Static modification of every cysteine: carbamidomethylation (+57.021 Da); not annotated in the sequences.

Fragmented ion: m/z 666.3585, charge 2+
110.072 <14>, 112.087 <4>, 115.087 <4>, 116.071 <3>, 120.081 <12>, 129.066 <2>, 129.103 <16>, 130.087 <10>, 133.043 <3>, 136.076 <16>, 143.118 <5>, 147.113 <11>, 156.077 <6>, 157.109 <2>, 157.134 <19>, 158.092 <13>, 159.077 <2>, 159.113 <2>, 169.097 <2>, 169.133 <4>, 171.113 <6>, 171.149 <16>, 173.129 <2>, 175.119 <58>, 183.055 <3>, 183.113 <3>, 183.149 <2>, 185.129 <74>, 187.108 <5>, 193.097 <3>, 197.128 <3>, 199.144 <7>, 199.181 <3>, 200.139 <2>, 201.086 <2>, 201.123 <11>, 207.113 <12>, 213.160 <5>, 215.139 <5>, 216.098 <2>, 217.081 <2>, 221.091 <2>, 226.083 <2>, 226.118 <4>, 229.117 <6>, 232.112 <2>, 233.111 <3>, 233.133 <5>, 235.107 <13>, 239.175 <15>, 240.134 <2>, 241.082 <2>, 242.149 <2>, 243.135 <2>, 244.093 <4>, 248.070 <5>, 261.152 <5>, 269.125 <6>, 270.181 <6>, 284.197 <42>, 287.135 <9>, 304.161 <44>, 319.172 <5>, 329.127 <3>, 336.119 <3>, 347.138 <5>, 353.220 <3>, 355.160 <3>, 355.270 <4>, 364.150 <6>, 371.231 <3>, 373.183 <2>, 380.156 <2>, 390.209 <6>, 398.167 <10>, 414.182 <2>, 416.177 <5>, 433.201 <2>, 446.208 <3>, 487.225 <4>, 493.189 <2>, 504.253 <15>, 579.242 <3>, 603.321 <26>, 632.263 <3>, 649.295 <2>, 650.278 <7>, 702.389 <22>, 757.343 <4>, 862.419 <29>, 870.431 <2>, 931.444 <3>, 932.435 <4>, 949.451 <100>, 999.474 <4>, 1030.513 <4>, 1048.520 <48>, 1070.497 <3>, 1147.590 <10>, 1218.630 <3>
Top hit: LAVVSCVVNAGSR (confidence 99%)
Bonds covered: 11 of 12
Measured neutral mass: 1330.702 Da
Residues the ladder does not order: G11-S12
Matched peaks: y1 = 175.119 | y3 = 319.172 | y4 = 390.209 | y5 = 504.253 | y6 = 603.321 | y7 = 702.389 | y8 = 862.419 | y9 = 949.451 | y10 = 1048.520 | y11 = 1147.590 | y12 = 1218.630 | b2 = 185.129 | b3 = 284.197 | y1-H2O = 157.109 | y1-NH3 = 158.092 | y4-NH3 = 373.183 | y5-NH3 = 487.225 | y9-H2O = 931.444 | y10-H2O = 1030.513 | a2 = 157.134 | internal AG = 129.066 | internal AV-CO = 143.118 | internal VS-CO = 159.113 | internal VS-H2O = 169.097 | internal AV = 171.113 | internal VV-CO = 171.149 | internal VS = 187.108 | internal VV = 199.144 | internal AGS = 216.098 | internal SC = 248.070 | internal AVV = 270.181 | internal VSC-H2O = 329.127 | internal VSC = 347.138 | internal VVSC = 446.208 | immonium R-NH3 = 112.087 | immonium C(cam) = 133.043

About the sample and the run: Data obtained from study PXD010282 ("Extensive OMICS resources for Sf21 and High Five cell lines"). Species in the dataset: Spodoptera frugiperda and Trichoplusia ni. Conditions of this sample: strain: Sf21; material: cells; extract: tryptic peptides, high pH reversed-phase prefractionated; method: MaxQuant Andromeda peak list, HCD FTMS. The peptides result from digestion with trypsin. Fragment peaks have been charge-reduced to 1+ wherever their charge could be determined.